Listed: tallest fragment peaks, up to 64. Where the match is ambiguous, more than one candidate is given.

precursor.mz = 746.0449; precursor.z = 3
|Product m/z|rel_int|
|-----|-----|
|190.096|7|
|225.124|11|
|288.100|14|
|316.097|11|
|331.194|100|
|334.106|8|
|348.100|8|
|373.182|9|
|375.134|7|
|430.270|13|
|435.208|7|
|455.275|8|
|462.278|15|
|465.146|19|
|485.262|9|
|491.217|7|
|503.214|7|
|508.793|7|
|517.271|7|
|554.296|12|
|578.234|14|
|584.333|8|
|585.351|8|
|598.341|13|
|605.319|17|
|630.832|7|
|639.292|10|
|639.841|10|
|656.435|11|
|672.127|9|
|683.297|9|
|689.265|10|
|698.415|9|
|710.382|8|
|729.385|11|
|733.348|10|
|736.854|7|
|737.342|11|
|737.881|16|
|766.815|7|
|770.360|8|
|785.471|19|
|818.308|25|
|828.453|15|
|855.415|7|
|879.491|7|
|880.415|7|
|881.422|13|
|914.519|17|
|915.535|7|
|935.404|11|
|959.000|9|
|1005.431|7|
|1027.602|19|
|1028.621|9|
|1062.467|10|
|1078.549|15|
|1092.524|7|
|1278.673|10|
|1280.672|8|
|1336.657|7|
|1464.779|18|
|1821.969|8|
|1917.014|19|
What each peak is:
733.348  y6
880.415  y7 +F
1278.673  y11
639.841  y11^2+
1464.779  y13 +SV
1917.014  y17
959.000  y17^2+
630.832  y11-H2O^2+
Top hit: GFDPNQISVATLLFEGDREK (90%)
PTMs: none
Precursor error: -1.9 ppm
Bond coverage: 5 of 19
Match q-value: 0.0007
Species: Mus musculus
Observed mass: 2235.113 Da

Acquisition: The sample was sourced from Mus musculus. Experimental condition: material: sperm from caudal epididymis; time: 8 weeks old; multiplexed genotypes: Tmem232 knockout and wild type. The sample was digested using trypsin. The instrument used was timsTOF Pro. Processing: isotope clusters collapsed and converted to charge 1; other peaks left as measured.